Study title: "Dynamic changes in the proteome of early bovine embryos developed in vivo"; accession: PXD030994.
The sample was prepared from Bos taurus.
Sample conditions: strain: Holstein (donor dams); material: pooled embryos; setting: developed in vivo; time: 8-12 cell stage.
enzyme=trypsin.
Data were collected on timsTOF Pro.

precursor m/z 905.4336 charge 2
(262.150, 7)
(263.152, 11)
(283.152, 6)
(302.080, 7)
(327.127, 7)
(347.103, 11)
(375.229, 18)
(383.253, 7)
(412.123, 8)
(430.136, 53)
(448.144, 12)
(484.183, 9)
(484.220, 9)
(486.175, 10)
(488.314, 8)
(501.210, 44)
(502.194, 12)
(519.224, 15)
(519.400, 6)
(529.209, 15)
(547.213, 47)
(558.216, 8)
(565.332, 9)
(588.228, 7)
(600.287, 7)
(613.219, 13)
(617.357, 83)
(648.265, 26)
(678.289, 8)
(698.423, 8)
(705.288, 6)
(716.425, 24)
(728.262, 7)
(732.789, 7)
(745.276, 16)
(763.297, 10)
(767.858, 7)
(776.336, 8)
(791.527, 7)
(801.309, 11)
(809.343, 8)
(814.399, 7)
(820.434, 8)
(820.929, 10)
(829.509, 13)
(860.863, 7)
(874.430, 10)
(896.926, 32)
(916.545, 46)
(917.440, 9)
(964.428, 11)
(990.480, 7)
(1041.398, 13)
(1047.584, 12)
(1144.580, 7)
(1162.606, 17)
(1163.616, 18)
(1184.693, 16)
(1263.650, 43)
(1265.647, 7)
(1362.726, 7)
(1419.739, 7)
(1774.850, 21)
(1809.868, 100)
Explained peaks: 1809.868 [prec], 617.357 [y5], 430.136 [b4-H2O], 547.213 [b5], 916.545 [y8], 1263.650 [y11], 896.926 [prec-NH3^2+], 648.265 [b6], 716.425 [y6], 375.229 [y3], 1163.616 [y10 isotope], 1162.606 [y10], 745.276 [b7-H2O], 519.224 [a5], 529.209 [b5-H2O], 829.509 [y7], 448.144 [b4], 1047.584 [y9], 763.297 [b7], 488.314 [y4], 698.423 [y6-H2O], 327.127 [b3-CH4SO], 1144.580 [y10-H2O], 1419.739 [y13], 262.150 [y2], 1362.726 [y12]
Candidate: EM[Oxidation]NGVTDMSLVELLSR, 0.99
Chemical formula: C74H128N20O28S2; Theoretical neutral mass: 1808.8648 Da; Precursor mass error: -6.7 ppm; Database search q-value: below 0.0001; From protein: NACHT, LRR and PYD domains-containing protein 9 (NLRP9, Q288C4); Protein positions: 193-208; Neutral mass: 1808.853 Da